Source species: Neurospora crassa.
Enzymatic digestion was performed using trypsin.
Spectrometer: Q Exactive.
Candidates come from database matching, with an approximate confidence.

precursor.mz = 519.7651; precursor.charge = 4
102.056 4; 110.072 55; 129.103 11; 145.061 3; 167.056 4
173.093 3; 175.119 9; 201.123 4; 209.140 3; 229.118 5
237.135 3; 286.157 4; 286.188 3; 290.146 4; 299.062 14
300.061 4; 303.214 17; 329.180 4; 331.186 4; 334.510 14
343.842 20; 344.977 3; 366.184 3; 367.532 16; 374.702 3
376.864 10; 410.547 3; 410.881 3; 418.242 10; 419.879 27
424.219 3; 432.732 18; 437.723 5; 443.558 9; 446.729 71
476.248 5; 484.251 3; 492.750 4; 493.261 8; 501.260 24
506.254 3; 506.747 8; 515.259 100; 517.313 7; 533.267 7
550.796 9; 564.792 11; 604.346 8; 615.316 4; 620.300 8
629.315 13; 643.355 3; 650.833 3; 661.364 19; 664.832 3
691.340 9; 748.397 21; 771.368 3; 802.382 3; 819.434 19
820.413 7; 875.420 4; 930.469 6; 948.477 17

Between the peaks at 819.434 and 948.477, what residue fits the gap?
The gap comes to 129.043. The residue that fits is glutamate (E), residue mass 129.043.

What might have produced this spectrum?
NRGSRPSHHVEASGSVDRK
Reliability: 0.99
Runners-up: none close

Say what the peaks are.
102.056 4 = immonium E; 110.072 55 = immonium H; 129.103 11 = y1-H2O; 145.061 3 = int. GS; 167.056 4 = unknown
173.093 3 = unknown; 175.119 9 = unknown; 201.123 4 = int. VE-CO; 209.140 3 = int. HV-CO; 229.118 5 = int. VE
237.135 3 = int. HV; 286.157 4 = b5²⁺; 286.188 3 = y2-NH3; 290.146 4 = unknown; 299.062 14 = unknown
300.061 4 = unknown; 303.214 17 = y2; 329.180 4 = unknown; 331.186 4 = y6²⁺; 334.510 14 = unknown
343.842 20 = b9³⁺; 344.977 3 = unknown; 366.184 3 = unknown; 367.532 16 = unknown; 374.702 3 = y7²⁺
376.864 10 = b10³⁺; 410.547 3 = unknown; 410.881 3 = unknown; 418.242 10 = y3; 419.879 27 = b11³⁺
424.219 3 = unknown; 432.732 18 = unknown; 437.723 5 = b8-H2O²⁺; 443.558 9 = b12³⁺; 446.729 71 = b8²⁺
476.248 5 = unknown; 484.251 3 = unknown; 492.750 4 = unknown; 493.261 8 = unknown; 501.260 24 = unknown
506.254 3 = b9-H2O²⁺; 506.747 8 = b9-NH3²⁺; 515.259 100 = b9²⁺; 517.313 7 = y4; 533.267 7 = unknown
550.796 9 = unknown; 564.792 11 = b10²⁺; 604.346 8 = y5; 615.316 4 = unknown; 620.300 8 = unknown
629.315 13 = b11²⁺; 643.355 3 = y6-H2O; 650.833 3 = unknown; 661.364 19 = y6; 664.832 3 = b12²⁺
691.340 9 = unknown; 748.397 21 = y7; 771.368 3 = b15-H2O²⁺; 802.382 3 = unknown; 819.434 19 = y8
820.413 7 = unknown; 875.420 4 = b8-NH3; 930.469 6 = y9-H2O; 948.477 17 = y9

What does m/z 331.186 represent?
m/z 331.186, ion y6²⁺, the last 6 residues (GSVDRK), charge 2+.